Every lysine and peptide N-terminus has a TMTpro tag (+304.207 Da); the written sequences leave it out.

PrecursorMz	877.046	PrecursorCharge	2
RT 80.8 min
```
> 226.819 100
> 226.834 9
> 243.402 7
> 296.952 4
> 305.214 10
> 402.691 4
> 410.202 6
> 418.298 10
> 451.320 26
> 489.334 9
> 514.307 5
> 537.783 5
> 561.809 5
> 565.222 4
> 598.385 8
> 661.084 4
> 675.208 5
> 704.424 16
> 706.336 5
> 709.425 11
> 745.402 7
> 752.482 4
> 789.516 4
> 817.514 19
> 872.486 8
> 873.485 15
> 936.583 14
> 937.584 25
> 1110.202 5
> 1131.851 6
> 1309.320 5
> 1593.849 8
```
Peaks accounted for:
451.320 → y1 +K
598.385 → y2 +F
936.583 → y5 +PIQ
418.298 → b1 +I
489.334 → b2 +A
704.424 → b4 +SQ
817.514 → b5 +I
709.425 → y3-NH3
789.516 → a5
305.214 → whole tag
Putative peptide: IASQIPIQFK
Confidence: 50%
Lower-ranked matches: IASQIPLQFK, probability 50%

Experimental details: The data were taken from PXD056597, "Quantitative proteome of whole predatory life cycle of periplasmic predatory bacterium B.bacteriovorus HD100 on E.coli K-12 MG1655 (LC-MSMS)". Sample source (organism): Bdellovibrio bacteriovorus HD100. Sample conditions: strain: HD100 and K-12 MG1655; material: cell pellet; genotype: wild type; medium: Ca/HEPES buffer. Cleaved with trypsin. Note that the instrument was Orbitrap Fusion Lumos.